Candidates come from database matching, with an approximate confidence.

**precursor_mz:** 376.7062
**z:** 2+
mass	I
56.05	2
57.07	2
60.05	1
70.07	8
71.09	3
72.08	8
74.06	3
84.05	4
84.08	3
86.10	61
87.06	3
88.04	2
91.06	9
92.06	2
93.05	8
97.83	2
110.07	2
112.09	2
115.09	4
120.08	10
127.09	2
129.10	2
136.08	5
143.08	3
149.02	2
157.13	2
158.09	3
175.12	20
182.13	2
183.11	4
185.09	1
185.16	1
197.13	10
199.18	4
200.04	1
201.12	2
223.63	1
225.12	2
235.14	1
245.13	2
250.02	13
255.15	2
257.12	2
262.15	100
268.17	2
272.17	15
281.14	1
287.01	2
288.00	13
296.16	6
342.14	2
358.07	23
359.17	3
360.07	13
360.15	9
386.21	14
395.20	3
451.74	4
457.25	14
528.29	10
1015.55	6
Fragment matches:
m/z 175.12: y1
m/z 272.17: y2
m/z 386.21: y3
m/z 457.25: y4
m/z 528.29: y5
m/z 225.12: b2
m/z 296.16: b3
m/z 158.09: y1-NH3
m/z 255.15: y2-NH3
m/z 84.05: a1
m/z 197.13: a2
m/z 268.17: a3
m/z 257.12: AAN internal
m/z 70.07: P immonium
m/z 86.10: L/I immonium
m/z 87.06: N immonium
m/z 112.09: R-NH3 immonium
Leading candidate: (-17.03)-QLAANPR
Conf.: 99%
Elemental formula: C32H53N11O10
Theoretical neutral mass: 751.3977 Da
Error: +0.2 ppm
Share of listed intensity explained: 38%
Cleavages seen: 5 of 6
From protein: Pyridoxine/pyridoxamine 5'-phosphate oxidase (pdxH, Q9I4S5)
Species: Pseudomonas aeruginosa

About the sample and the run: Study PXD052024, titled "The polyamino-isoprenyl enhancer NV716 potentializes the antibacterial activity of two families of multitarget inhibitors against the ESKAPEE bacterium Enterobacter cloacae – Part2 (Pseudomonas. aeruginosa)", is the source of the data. Taxon: Pseudomonas aeruginosa BWHPSA046. Sample conditions: strain: PAO1; material: total cell lysate; extract: streptavidin enrichment of desthiobiotin-clicked proteins. Digestion: trypsin. Data were collected on Q Exactive Plus. Multiply charged fragments may be listed at their singly charged m/z, since the data were charge-deconvoluted.